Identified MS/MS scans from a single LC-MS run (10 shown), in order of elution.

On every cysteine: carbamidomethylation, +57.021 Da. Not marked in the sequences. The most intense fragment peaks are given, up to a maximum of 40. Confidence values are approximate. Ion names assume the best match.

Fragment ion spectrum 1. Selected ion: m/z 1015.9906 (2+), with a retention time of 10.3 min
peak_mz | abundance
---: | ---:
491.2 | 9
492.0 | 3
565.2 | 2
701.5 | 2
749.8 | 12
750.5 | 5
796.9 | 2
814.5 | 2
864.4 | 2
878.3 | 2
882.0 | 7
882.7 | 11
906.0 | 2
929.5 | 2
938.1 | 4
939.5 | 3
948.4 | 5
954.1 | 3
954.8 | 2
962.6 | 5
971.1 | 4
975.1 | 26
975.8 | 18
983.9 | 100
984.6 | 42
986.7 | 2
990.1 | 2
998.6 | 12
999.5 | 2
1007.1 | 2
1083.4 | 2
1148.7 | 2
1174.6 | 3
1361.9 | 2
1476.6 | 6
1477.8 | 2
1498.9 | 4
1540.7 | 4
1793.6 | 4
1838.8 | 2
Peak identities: [(749.8, "y13^2+"), (491.2, "y4"), (948.4, "y8"), (1498.9, "y13"), (1540.7, "b13"), (492.0, "y4 M+1"), (1174.6, "y10"), (878.3, "y15^2+"), (814.5, "y14^2+"), (1838.8, "b16-H2O"), (1083.4, "b9")]
Proposed sequence: M[+15.9949]KQEPVKPEEGRDMANR (90%)

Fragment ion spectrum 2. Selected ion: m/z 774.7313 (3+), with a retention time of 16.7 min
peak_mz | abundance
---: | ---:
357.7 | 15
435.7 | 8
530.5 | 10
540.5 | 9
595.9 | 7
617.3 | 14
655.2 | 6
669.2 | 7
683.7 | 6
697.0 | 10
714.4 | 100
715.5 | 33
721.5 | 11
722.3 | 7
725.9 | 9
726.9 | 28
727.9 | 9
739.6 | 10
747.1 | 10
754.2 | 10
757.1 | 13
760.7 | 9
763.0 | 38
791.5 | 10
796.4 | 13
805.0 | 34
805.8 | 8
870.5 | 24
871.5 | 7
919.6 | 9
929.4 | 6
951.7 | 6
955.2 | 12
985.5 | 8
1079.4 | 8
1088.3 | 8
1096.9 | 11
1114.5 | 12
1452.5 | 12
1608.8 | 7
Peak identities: [(714.4, "y6"), (805.0, "b16^2+"), (715.5, "y6 M+1"), (726.9, "b14^2+"), (870.5, "y8"), (357.7, "y6^2+"), (617.3, "y5"), (1452.5, "b14"), (955.2, "y19^2+"), (1114.5, "y10"), (530.5, "y4"), (540.5, "b11^2+"), (919.6, "y18^2+"), (1079.4, "b11"), (985.5, "y9"), (435.7, "y8^2+"), (669.2, "b13^2+"), (1608.8, "b16"), (595.9, "b12-H2O^2+"), (871.5, "y8 M+1")]
Proposed sequence: RKEAPGPNGATEEDGVPSKVQR (90%)

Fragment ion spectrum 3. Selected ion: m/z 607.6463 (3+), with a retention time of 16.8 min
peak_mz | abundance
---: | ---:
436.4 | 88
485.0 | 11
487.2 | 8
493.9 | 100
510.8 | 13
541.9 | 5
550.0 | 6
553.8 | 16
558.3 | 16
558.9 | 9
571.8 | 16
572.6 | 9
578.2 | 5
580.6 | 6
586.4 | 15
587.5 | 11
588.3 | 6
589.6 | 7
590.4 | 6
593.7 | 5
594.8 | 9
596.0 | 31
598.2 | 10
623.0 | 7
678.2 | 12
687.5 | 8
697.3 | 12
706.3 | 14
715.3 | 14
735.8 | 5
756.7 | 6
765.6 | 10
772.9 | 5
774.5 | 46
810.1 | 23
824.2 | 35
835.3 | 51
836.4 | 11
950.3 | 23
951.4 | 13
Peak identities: [(493.9, "y9^2+"), (436.4, "y8^2+"), (835.3, "b6"), (774.5, "b13^2+"), (824.2, "b14^2+"), (950.3, "b7"), (558.3, "y10^2+"), (553.8, "b8^2+"), (586.4, "y6"), (706.3, "b5"), (715.3, "y7"), (510.8, "y13^3+ or b13-H2O^3+"), (951.4, "b7 M+1"), (678.2, "y12-H2O^2+ or a5"), (836.4, "b6 M+1"), (765.6, "y13^2+ or b13-H2O^2+"), (487.2, "y5"), (687.5, "y12^2+"), (623.0, "y11^2+")]
Proposed sequence: YKREEEDREVAAAVR (99%)

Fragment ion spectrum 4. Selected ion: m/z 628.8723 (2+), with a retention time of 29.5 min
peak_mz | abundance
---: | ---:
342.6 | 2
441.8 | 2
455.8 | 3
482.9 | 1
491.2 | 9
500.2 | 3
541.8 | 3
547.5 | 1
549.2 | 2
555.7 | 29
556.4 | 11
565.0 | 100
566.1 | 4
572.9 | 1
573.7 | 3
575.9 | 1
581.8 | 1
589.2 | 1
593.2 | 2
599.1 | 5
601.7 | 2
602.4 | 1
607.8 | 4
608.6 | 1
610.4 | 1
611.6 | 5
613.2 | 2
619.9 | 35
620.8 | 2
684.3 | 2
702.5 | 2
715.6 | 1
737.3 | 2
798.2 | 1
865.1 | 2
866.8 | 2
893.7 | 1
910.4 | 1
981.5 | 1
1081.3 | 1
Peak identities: [(619.9, "p-H2O^2+"), (555.7, "b4 or y5-H2O"), (573.7, "y5"), (702.5, "y6")]
Proposed sequence: RRIEELLAEK (90%)

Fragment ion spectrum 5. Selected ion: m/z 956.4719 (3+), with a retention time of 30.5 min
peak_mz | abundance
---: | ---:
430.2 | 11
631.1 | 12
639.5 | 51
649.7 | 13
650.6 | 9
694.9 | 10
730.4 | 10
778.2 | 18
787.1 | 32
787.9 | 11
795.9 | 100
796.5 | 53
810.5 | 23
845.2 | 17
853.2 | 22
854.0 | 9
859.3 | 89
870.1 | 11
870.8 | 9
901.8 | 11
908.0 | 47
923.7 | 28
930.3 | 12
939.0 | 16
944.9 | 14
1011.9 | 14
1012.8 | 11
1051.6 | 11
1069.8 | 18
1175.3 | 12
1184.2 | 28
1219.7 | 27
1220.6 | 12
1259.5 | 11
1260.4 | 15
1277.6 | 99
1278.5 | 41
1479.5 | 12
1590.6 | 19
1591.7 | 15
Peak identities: [(795.9, "b14^2+"), (1277.6, "y12"), (859.3, "y24^3+"), (639.5, "y12^2+"), (908.0, "b25^3+"), (1278.5, "y12 M+1"), (1184.2, "y22^2+ or b21^2+"), (1219.7, "y23^2+ or b22^2+"), (1590.6, "b14"), (1069.8, "y20^2+"), (845.2, "b7"), (939.0, "y18-H2O^2+"), (1591.7, "b14 M+1"), (1260.4, "b11"), (1011.9, "y19^2+"), (631.1, "b11^2+"), (1051.6, "y10"), (1259.5, "y12-H2O"), (430.2, "y4"), (870.1, "b24^3+"), (694.9, "b12^2+")]
Proposed sequence: YEHANDDKSSLKSDPEGENIHAGLLK (90%)

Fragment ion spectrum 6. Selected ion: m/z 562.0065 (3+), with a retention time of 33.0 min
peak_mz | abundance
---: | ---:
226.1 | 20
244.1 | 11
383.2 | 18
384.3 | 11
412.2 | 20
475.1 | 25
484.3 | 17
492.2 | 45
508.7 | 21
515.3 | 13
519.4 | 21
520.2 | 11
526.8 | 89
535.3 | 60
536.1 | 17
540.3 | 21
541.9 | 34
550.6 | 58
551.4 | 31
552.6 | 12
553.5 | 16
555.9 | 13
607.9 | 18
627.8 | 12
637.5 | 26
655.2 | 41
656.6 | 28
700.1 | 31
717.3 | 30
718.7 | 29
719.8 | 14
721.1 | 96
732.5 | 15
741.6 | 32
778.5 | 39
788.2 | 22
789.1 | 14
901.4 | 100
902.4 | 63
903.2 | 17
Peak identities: [(901.4, "b9"), (721.1, "b14^2+"), (902.4, "b9 M+1"), (550.6, "b11^2+"), (655.2, "y6"), (541.9, "b11-H2O^2+"), (741.6, "y14^2+"), (717.3, "b7"), (788.2, "b8"), (226.1, "y2-H2O"), (484.3, "y9^2+"), (732.5, "y14-H2O^2+"), (789.1, "b8 M+1"), (555.9, "p-H2O^3+"), (515.3, "b10^2+"), (244.1, "y2")]
Proposed sequence: AMSARAEAIKALVKPK (99%)

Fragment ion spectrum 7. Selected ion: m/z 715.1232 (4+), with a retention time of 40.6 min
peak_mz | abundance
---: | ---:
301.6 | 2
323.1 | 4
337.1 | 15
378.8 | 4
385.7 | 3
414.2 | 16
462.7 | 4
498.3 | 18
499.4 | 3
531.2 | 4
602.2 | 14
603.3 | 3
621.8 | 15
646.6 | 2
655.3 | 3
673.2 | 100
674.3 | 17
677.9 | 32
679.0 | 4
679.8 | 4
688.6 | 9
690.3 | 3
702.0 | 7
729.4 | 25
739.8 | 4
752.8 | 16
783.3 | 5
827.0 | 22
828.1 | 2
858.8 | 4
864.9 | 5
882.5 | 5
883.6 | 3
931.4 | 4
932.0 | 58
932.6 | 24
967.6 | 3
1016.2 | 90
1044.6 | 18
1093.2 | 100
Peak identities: [(673.2, "b8"), (1093.2, "y20^2+"), (1016.2, "y18^2+"), (932.0, "y16^2+"), (677.9, "y18^3+"), (729.4, "y20^3+"), (827.0, "y14^2+"), (498.3, "b12^2+"), (1044.6, "y19^2+"), (674.3, "b8 M+1"), (752.8, "y21^3+"), (414.2, "b10^2+"), (621.8, "y16^3+"), (337.1, "b8^2+"), (602.2, "b7"), (864.9, "y25^3+"), (783.3, "y13^2+"), (462.7, "b11^2+"), (739.8, "y12^2+"), (531.2, "b6"), (690.3, "b16^2+"), (655.3, "b8-H2O"), (385.7, "b9^2+"), (301.6, "b7^2+")]
Proposed sequence: GHAPPAAAPGPAPLSSPVREPPQLEEER (90%)

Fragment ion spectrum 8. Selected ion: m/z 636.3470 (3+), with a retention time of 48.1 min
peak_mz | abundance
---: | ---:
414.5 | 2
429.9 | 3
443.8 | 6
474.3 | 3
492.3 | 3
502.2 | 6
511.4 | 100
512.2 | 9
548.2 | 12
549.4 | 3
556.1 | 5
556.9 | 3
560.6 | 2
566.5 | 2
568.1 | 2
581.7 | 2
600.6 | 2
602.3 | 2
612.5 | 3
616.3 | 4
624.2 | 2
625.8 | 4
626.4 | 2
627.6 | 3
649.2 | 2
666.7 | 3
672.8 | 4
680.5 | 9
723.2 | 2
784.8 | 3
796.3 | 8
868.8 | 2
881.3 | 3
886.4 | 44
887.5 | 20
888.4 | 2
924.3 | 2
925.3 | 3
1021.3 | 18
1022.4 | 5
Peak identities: [(511.4, "y10^2+"), (886.4, "b9"), (887.5, "b9 M+1"), (1021.3, "y10"), (548.2, "y5"), (680.5, "b14^2+"), (796.3, "y7"), (443.8, "b9^2+"), (1022.4, "y10 M+1"), (492.3, "b10^2+"), (549.4, "y5 M+1"), (924.3, "y9"), (649.2, "y6")]
Proposed sequence: GKKGVLFGVPGAFTPGCSK (90%)

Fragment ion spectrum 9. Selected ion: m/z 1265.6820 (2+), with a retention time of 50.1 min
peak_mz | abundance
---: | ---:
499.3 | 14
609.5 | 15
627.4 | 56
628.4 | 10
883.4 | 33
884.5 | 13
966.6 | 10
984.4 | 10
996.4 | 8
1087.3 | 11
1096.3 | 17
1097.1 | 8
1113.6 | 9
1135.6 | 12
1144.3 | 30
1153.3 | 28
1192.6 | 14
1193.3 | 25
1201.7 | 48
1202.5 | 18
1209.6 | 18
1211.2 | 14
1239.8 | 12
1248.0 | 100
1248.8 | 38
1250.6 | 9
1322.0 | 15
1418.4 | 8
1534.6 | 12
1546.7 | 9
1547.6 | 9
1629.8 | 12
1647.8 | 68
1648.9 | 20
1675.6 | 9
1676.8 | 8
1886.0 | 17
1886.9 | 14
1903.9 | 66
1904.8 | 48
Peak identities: [(1647.8, "y14"), (1903.9, "b17"), (627.4, "y5"), (1904.8, "b17 M+1"), (1201.7, "y21^2+"), (883.4, "b8"), (1144.3, "b20^2+ or y20-H2O^2+"), (1153.3, "y20^2+"), (1648.9, "y14 M+1"), (1209.6, "b11"), (1886.0, "b17-H2O"), (1192.6, "b11-NH3 or b21^2+"), (884.5, "b8 M+1"), (1629.8, "y14-H2O"), (1534.6, "y13"), (628.4, "y5 M+1"), (984.4, "y8"), (966.6, "y8-H2O"), (1113.6, "y9"), (1546.7, "b14"), (1547.6, "b14 M+1"), (1250.6, "y10"), (996.4, "b9")]
Proposed sequence: KPLVLCGDLNVAHEEIDLRNPK (99%)

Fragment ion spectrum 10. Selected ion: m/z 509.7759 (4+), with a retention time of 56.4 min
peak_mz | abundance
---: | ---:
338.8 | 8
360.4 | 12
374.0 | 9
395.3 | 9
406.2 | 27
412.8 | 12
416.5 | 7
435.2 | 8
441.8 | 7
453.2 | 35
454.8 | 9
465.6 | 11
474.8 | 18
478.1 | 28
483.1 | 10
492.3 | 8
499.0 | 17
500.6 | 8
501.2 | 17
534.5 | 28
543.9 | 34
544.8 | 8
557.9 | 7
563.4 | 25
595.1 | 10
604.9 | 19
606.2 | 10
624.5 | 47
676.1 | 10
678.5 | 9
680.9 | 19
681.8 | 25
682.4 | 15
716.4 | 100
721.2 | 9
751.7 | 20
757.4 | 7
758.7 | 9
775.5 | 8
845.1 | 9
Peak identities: [(716.4, "b13^2+"), (624.5, "b11^2+"), (406.2, "y4"), (681.8, "y13^2+"), (751.7, "b14^2+"), (680.9, "b12^2+"), (676.1, "y7"), (395.3, "y8^2+"), (338.8, "y7^2+"), (416.5, "b11^3+")]
Proposed sequence: RGMTVEGLKQFIAAQGSSR (90%)

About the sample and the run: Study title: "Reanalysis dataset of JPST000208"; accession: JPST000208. Organism(s): Homo sapiens. Recorded for this sample: material: cultured cells; health: colorectal cancer; mixed cell lines: SW480 (non-metastatic) and SW620 (metastatic). The peptides result from digestion with trypsin. Mass spectrometer: LTQ Orbitrap Velos. Fragment m/z values are accurate only to about 0.5.